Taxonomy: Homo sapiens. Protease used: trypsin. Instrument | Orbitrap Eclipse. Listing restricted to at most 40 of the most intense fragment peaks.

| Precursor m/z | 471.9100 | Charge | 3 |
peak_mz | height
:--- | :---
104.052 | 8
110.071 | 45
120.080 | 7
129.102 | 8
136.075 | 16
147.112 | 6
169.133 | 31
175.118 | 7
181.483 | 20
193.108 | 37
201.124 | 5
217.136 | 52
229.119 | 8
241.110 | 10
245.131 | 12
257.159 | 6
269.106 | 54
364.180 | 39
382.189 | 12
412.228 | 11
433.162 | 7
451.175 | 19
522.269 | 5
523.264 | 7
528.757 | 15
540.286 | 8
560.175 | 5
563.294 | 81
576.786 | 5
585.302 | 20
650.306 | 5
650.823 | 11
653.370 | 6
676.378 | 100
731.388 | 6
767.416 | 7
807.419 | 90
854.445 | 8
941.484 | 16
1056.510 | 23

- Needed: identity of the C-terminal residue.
  Residue: lysine (K).

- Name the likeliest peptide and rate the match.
  IMLDSSNLQHQK
Match probability: 99%

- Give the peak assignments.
  104.05 imm M | 110.07 imm H | 129.10 y1-H2O | 147.11 y1 | 217.14 a2 | 245.13 b2 | 257.16 y2-H2O | 412.23 y3 | 523.26 y4-NH3 | 528.76 y9^2+ | 540.29 y4 | 576.79 y10-NH3^2+ | 585.30 y10^2+ | 650.82 y11^2+ | 653.37 y5 | 767.42 y6 | 854.45 y7 | 941.48 y8 | 1056.51 y9
Apparently also in the isolation window: HMLPSGFR [z=2] - 175.12 y1 | 269.11 b2 | 382.19 b3 | 563.29 y5 | 676.38 y6 | 807.42 y7